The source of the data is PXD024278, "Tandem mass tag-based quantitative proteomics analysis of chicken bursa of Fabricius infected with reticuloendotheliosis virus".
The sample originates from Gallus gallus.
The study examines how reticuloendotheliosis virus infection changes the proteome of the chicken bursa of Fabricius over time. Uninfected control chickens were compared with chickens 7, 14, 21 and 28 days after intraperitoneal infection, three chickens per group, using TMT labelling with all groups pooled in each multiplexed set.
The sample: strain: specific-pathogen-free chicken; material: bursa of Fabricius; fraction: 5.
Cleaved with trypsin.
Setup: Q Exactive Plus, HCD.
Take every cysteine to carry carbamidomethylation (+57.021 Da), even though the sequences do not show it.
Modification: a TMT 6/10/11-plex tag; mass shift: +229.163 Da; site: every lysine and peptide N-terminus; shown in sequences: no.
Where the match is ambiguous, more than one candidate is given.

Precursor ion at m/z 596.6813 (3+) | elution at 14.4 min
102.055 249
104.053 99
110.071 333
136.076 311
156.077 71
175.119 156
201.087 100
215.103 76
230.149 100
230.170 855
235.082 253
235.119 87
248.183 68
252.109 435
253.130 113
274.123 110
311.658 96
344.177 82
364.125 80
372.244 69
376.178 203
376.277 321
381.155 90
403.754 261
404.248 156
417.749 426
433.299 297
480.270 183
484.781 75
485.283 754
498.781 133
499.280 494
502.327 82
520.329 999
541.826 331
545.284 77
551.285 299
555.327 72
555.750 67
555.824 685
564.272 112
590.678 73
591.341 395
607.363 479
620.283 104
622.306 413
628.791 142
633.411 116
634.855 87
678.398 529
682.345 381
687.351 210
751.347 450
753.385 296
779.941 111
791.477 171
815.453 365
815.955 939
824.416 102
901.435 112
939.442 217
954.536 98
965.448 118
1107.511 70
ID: KSCYLASGSK - near certain, 99%
PTMs: only the fixed ones
Theoretical neutral mass: 1787.0220 Da
Precursor error: +0.0 ppm
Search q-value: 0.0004
Residues whose order the peaks leave open: K1-C3, G8-S9
Explained peaks: Y immonium = 136.076, tag ion = 230.170, y1 = 376.277, b3++ = 417.749, b4++ = 499.280, y3-H2O = 502.327, y3 = 520.329, b5++ = 555.824, p-H2O+++ = 590.678, b6++ = 591.341, y4 = 607.363, b7++ = 634.855, y5 = 678.398, y6 = 791.477, y7 = 954.536